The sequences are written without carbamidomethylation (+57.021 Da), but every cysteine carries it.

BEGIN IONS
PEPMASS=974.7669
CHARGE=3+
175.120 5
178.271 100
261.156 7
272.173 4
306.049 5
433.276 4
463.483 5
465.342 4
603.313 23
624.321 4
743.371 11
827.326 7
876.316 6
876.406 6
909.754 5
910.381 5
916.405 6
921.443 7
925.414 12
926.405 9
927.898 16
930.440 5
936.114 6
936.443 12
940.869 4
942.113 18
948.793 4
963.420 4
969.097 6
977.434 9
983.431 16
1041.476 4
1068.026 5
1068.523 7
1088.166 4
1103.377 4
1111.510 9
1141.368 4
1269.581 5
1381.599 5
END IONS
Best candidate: no confident match
Precursor neutral mass: 2921.279 Da

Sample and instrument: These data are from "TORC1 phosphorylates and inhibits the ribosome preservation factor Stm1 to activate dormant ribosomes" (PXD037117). The study covers Saccharomyces cerevisiae and Homo sapiens. Conditions of this sample: extract: phosphopeptides (Fe(III)-IMAC enrichment). The experiment used Orbitrap Fusion Lumos as its mass spectrometer.